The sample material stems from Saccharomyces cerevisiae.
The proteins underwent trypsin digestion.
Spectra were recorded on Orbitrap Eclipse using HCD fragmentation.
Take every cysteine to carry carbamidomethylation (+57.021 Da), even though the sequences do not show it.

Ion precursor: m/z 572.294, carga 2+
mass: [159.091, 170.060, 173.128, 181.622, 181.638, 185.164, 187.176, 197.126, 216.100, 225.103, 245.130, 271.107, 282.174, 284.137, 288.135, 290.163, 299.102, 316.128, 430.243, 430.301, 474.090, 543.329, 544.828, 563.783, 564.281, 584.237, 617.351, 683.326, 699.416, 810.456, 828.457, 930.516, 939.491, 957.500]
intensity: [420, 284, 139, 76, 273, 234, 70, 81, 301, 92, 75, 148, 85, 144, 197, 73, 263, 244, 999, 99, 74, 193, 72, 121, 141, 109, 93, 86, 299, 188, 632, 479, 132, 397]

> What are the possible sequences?
1. WEEGVLPWK, probability 99%

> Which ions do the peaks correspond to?
159.091 [immonium W]; 284.137 [int PW]; 288.135 [a2]; 316.128 [b2]; 430.243 [y3]; 543.329 [y4]; 563.783 [p-NH3 2+]; 564.281 [p-NH3 2+ M+1]; 699.416 [y6]; 828.457 [y7]; 939.491 [y8-H2O]; 957.500 [y8]

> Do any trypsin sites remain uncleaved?
None.

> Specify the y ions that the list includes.
y3, y4, y6, y7 and y8.

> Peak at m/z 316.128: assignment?
The signal at m/z 316.128 is annotated b2: the first 2 residues (WE), charge 1+.

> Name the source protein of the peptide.
Galactose transporter (GAL2, P13181), residues 534 to 542; the same sequence is also encoded elsewhere (other genes: 3).